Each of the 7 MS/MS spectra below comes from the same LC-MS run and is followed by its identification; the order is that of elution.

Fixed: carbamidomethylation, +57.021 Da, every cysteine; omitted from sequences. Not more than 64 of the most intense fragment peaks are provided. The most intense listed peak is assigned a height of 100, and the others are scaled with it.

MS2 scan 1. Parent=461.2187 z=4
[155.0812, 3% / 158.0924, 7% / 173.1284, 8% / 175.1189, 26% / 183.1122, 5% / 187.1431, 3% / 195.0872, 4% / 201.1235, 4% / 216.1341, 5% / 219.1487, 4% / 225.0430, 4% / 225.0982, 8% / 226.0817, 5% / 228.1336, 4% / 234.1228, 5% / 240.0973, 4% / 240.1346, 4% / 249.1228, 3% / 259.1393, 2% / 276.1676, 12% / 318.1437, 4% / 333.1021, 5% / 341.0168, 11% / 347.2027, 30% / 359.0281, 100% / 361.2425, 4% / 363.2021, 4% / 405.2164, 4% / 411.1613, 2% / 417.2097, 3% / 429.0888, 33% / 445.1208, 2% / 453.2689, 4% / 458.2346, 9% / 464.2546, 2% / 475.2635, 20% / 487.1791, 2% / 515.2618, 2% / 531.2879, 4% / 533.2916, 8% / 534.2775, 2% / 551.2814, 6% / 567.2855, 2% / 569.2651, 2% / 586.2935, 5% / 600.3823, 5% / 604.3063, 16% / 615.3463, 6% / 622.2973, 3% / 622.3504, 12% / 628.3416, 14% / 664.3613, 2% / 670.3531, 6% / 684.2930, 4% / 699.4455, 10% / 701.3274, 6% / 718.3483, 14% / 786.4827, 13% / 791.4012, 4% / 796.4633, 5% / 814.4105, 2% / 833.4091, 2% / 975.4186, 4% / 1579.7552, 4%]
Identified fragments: 347.20 a3, 533.29 y5, 670.35 y6, 361.24 y3, 228.13 b2, 417.21 y7^2, 622.30 y11^2, 833.41 y7
Plausible peptides: {"LNFSHGSHEYHGDTIK": 0.90}

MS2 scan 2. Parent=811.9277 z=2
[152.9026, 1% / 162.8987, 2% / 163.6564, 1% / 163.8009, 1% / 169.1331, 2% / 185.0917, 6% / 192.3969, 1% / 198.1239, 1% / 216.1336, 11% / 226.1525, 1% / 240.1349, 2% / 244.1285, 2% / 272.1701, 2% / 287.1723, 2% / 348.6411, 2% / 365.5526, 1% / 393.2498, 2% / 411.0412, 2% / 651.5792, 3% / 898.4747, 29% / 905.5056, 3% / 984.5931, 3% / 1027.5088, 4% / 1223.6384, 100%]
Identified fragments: 1223.64 y12, 898.47 y9, 216.13 internal-SK, 185.09 b2, 1027.51 y10, 244.13 a3, 287.17 internal-ASK, 272.17 y2, 226.15 internal-KP, 198.12 internal-SK-H2O
Plausible peptides: {"[+42.0106]-AASKPVEPQSGSGLPR": 0.90}

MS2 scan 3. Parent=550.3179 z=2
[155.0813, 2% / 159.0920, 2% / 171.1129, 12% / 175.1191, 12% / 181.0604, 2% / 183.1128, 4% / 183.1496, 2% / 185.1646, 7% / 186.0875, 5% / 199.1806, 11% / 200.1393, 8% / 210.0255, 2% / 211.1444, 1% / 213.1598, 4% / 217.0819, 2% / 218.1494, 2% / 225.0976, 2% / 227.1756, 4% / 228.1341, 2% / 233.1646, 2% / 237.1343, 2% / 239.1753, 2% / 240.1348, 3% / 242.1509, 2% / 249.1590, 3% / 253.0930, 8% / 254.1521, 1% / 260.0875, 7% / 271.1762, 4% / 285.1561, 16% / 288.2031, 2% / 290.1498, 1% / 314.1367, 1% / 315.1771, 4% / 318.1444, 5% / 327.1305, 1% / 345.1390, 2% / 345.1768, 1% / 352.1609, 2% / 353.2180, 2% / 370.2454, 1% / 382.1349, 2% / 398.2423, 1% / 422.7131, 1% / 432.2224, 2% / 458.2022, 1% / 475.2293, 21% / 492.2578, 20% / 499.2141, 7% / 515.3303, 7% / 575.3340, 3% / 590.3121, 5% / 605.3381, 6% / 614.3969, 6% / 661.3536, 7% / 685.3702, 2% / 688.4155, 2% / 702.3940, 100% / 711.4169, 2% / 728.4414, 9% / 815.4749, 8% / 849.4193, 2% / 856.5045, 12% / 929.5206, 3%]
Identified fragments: 702.39 y6, 475.23 y4-NH3, 492.26 y4, 285.16 b3, 175.12 y1, 171.11 b2, 200.14 internal-NL-CO, 815.47 y7, 605.34 y5, 318.14 internal-PGY, 186.09 internal-AN, 929.52 y8, 183.15 internal-LP-CO, 155.08 internal-PG, 228.13 internal-NL, 685.37 y6-NH3, 211.14 internal-LP, 398.24 b4, 370.25 a4
Plausible peptides: {"VANLPLPGYR": 0.98}

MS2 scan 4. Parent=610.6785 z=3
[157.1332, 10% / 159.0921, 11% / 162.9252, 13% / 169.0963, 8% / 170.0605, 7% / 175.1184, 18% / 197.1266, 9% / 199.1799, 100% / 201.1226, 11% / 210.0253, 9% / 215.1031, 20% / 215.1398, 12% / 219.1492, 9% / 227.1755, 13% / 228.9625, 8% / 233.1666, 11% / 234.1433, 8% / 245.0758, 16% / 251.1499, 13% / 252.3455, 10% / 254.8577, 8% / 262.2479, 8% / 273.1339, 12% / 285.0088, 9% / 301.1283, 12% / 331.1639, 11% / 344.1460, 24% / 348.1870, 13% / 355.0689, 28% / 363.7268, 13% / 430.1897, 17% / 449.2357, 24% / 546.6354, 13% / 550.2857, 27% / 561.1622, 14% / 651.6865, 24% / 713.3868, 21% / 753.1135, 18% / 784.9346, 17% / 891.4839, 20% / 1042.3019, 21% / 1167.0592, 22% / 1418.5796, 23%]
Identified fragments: 199.18 a2, 550.29 y5, 449.24 y4, 344.15 internal-VDE, 891.48 y8, 227.18 b2, 348.19 y3, 331.16 y3-NH3, 234.14 y2
Plausible peptides: {"IIVDELKQDIITTNSK": 0.90}

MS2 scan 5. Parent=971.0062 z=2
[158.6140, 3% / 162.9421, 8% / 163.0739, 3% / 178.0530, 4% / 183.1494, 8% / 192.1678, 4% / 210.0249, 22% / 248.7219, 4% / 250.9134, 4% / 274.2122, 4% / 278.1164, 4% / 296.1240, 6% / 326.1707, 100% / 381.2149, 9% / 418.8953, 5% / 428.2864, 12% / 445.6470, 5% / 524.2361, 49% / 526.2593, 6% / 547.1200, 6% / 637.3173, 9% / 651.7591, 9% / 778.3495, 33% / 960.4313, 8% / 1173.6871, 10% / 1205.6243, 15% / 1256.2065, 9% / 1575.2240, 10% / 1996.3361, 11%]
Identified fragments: 326.17 internal-PID, 524.24 b5, 1205.62 y11, 428.29 y4, 637.32 b6, 526.26 internal-PTQAQ, 296.12 b3, 278.12 b3-H2O
Plausible peptides: {"[-17.0265]-QSPIDIVPTQAQHDPALK": 0.90}

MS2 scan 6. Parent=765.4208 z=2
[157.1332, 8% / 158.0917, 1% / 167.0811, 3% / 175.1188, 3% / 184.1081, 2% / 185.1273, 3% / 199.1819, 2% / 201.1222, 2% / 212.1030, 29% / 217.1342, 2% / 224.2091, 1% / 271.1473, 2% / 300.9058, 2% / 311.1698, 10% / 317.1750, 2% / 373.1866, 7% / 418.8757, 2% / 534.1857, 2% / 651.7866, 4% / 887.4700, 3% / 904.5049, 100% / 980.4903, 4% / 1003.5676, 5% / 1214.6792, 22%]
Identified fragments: 904.50 y7, 212.10 internal-PN, 1214.68 y10, 311.17 internal-PNV, 157.13 a2, 373.19 internal-PFQ, 1003.57 y8, 980.49 b9-H2O, 887.47 y7-NH3, 175.12 y1, 185.13 b2, 184.11 internal-PN-CO, 158.09 y1-NH3
Plausible peptides: {"ALMPNVPFQMLLR": 0.90}

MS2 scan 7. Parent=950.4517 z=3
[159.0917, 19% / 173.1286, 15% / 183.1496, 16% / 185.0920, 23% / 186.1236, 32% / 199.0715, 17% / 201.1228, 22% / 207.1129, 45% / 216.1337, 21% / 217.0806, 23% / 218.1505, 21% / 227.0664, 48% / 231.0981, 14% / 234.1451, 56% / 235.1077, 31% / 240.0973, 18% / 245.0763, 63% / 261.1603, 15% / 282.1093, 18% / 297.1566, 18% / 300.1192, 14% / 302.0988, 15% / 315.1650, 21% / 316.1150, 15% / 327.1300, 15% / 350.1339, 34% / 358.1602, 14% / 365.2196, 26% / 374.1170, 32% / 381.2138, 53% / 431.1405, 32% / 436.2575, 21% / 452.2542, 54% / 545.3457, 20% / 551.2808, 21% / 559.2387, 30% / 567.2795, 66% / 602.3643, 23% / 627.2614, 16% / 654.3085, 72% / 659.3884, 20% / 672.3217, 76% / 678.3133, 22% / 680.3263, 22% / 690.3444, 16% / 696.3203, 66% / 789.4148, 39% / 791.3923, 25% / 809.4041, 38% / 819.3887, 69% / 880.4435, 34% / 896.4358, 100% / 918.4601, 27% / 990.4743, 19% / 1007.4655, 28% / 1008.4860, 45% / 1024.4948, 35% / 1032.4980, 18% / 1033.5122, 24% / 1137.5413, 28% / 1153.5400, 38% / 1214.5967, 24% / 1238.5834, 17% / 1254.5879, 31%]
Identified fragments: 896.44 y8, 672.32 b6, 654.31 b6-H2O, 819.39 b7, 696.32 y6, 567.28 y5, 245.08 b2, 234.15 y2, 452.25 y4, 381.21 y3, 227.07 b2-H2O, 207.11 internal-SF-CO, 809.40 y7, 1153.54 y10, 1024.49 y9, 350.13 internal-SFD, 186.12 internal-GK, 431.14 b4, 374.12 b3, 235.11 internal-SF, 1254.59 y11, 559.24 b5, 1007.47 y9-NH3, 1137.54 y21-NH3^2, 918.46 b8, 791.39 y7-H2O, 1214.60 b12-H2O, 217.08 a2, 678.31 y12^2, 201.12 internal-LS, 216.13 y2-H2O, 315.17 internal-EGK, 297.16 internal-EGK-H2O, 1032.50 b10, 690.34 b13^2, 173.13 internal-LS-CO, 316.12 internal-EDA, 261.16 internal-LF, 302.10 internal-DEG, 231.10 internal-TE, 358.16 internal-LED
Plausible peptides: {"[+42.0106]-SDEGKLFVGGLSFDTTEQSLEDAFSK": 0.99}

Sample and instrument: Recorded for this sample: organism: Carassius carassius. The digest was prepared with trypsin. Acquisition instrument: Q Exactive.